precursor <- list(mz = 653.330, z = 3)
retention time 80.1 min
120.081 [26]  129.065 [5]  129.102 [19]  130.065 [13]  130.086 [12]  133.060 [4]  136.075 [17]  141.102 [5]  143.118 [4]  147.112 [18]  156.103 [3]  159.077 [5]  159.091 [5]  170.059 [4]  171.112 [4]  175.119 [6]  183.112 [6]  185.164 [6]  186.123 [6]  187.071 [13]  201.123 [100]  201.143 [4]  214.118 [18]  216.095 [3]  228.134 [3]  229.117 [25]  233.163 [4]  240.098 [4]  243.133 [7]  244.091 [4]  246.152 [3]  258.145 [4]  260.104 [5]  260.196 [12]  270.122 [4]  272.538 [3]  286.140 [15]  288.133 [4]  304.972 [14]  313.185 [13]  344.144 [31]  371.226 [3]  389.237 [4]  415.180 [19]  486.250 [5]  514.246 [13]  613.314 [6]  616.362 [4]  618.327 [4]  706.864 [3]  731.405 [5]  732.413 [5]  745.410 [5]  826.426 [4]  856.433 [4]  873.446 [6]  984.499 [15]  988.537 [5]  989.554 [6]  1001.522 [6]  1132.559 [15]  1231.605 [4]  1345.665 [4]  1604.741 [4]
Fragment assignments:
mz,ion
147.112,y1
260.196,y2
389.237,y3
616.362,y5
745.410,y6
1001.522,y8
1132.559,y9
1345.665,y11
229.117,b2
344.144,b3
415.180,b4
514.246,b5
613.314,b6
826.426,b8
129.102,y1-H2O
130.086,y1-NH3
371.226,y3-H2O
856.433,y7-NH3
984.499,y8-NH3
201.123,a2
486.250,a5
143.118,internal AV-CO
159.077,internal DA-CO
171.112,internal AV
186.123,internal VN-CO
187.071,internal DA
214.118,internal VN
216.095,internal EN-CO
228.134,internal NL
243.133,internal LE
244.091,internal EN
260.104,internal MQ
286.140,internal DAV
313.185,internal VVN
Leading candidate: DLDAVVNVMQQENLELK
P(correct): 0.99
Intensity explained: 70%
Bonds covered: 12 of 16
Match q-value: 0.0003
Source protein: Transforming acidic coiled-coil-containing protein 3 (Tacc3, Q9JJ11)
Protein positions: 433-449

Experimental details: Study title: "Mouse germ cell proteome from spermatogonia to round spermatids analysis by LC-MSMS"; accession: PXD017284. The sample was obtained from Mus musculus. Conditions of this sample: material: male germ cells; fraction: fraction 2. Protease used: trypsin. Run on Q Exactive HF, fragmented with HCD.